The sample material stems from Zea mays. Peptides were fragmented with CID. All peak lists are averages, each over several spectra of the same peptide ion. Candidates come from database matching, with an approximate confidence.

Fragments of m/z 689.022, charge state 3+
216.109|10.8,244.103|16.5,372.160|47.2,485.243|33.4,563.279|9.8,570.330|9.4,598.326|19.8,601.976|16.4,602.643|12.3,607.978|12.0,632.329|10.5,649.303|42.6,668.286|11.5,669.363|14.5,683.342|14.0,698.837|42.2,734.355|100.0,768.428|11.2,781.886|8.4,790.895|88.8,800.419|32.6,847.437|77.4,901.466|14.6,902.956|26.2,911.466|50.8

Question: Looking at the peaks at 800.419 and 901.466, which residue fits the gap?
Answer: Observed difference: 101.047. Matching residue: threonine (T). Residue mass: 101.048.

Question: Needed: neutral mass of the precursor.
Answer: In daltons, 2064.044, from (m/z − 1.00728) × 3.

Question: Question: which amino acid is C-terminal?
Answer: Lysine, written K.

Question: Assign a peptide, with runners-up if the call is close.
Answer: GWQLLAVGDSHTPAGWELK, 0.99

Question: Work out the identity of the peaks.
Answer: y14 2+ (734.355); y15 2+ (790.895); y16 2+ (847.437); y17 2+ (911.466); b3 (372.160); y12 2+ (649.303); y13 2+ (698.837); b4 (485.243); y7 (800.419); y17-NH3 2+ (902.956); b5 (598.326); b2 (244.103); y8 (901.466); b6 (669.363); precursor-NH3 3+ (683.342); y17 3+ (607.978); b7 (768.428); a2 (216.109); y5 (632.329); y10 2+ (563.279); a5 (570.330); y15-H2O 2+ (781.886)